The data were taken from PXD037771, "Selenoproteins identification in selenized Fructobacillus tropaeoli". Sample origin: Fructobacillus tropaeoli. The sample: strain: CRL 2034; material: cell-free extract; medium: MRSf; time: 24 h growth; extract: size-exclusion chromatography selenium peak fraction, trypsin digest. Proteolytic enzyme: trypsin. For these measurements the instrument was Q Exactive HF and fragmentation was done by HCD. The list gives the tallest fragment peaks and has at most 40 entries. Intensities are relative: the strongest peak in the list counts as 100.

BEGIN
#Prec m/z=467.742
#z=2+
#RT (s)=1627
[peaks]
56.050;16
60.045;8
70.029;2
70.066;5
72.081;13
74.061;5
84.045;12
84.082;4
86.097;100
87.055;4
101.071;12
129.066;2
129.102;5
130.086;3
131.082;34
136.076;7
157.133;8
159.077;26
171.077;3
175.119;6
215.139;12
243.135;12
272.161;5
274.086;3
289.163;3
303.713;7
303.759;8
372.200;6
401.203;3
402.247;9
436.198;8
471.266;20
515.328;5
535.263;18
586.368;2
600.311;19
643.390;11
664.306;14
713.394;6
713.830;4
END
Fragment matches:
175.119: y1 +R
289.163: y2 +N
402.247: y3 +I
515.328: y4 +I
586.368: y5 +A
643.390: y6 +G
274.086: b3-H2O
60.045: imm. S
86.097: imm. L/I
87.055: imm. N
Sequence: GSM(+15.99)GAIINR 95%
PTMs: oxidation on M3; Elemental formula: C37H67N13O13S; Share of listed intensity explained: 34%; Cleavages seen: 6 of 8; Taxon: Fructobacillus tropaeoli; Observed mass: 933.469 Da